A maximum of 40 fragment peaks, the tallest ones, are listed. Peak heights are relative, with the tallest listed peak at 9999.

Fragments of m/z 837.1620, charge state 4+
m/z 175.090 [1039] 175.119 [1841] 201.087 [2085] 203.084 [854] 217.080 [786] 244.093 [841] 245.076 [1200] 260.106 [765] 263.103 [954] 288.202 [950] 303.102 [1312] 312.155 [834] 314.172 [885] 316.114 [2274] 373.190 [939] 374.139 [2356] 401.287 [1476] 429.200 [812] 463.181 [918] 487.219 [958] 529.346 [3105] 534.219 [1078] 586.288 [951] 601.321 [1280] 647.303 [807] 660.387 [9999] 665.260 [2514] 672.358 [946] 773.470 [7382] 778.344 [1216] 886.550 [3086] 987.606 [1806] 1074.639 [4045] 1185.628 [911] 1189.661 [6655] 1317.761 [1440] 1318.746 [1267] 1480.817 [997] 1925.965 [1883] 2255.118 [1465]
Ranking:
1) MAFDEAIAELDSLNEESYKDSTLIMQLLR	secure
Formula: C145H233N35O51S2 | Precursor error: +1.0 ppm | Bonds covered: 16 of 28 | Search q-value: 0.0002 | Neutral mass: 3344.619 Da | Order not fixed by the main ion series: M1-A2, F3-A6, A8-L10, D11-S17
Assignments:
175.090,a2
175.119,y1
201.087,int. EA
203.084,b2
217.080,int. ES
244.093,int. NE
245.076,int. DE
260.106,int. MQ
263.103,int. FD
288.202,y2
314.172,int. EAI
316.114,int. DEA
373.190,int. IMQ
401.287,y3
429.200,int. DEAI
463.181,int. AFDE
529.346,y4
660.387,y5
665.260,b6
773.470,y6
778.344,b7
886.550,y7
987.606,y8
1074.639,y9
1189.661,y10
1317.761,y11
1480.817,y12
2255.118,y19

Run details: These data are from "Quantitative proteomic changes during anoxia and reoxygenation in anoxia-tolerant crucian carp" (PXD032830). The sample: organism: Carassius carassius. Peptides were generated by digestion with trypsin. MS/MS acquired on Q Exactive.